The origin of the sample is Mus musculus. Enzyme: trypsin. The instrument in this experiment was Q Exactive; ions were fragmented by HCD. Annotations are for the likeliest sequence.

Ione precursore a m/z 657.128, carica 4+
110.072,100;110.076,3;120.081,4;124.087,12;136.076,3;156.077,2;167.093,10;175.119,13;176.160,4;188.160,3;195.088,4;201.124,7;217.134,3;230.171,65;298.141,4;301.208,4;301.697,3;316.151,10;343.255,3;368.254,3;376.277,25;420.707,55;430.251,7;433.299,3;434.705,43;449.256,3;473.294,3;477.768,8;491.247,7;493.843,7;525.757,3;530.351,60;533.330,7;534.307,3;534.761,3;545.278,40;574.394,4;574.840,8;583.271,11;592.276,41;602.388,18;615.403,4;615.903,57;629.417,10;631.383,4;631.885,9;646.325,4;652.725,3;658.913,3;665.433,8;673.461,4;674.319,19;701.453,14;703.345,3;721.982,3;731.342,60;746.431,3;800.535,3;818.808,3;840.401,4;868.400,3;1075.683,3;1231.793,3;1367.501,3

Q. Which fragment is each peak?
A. 110.07: imm H, 120.08: imm F, 167.09: int(GH-CO), 195.09: int(GH), 201.12: int(LS), 230.17: cleaved tag, 298.14: int(LSD-H2O), 301.21: b1, 316.15: int(LSD), 376.28: y1, 430.25: b2, 433.30: y2, 434.71: b6^2, 491.25: b7^2, 493.84: y5^2, 525.76: b8-H2O^2, 530.35: y3, 534.76: b8^2, 545.28: b3, 583.27: b9-H2O^2, 592.28: b9^2, 602.39: int(PFK(tmt)), 615.90: y7^2, 629.42: y4, 646.33: a4, 665.43: y8^2, 674.32: b4, 701.45: int(VPFK(tmt)), 703.35: a5, 721.98: y9^2, 731.34: b5, 840.40: a6, 868.40: b6

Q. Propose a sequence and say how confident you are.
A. (tmt)-AQ(deam)DEGHLSDIVPFK(tmt)VPGK(tmt) (confidence 0.99)

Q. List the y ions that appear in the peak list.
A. y1, y2, y3, y4, y5, y7, y8 and y9.

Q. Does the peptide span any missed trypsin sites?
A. Cleavage did not occur after K14; the total is 1.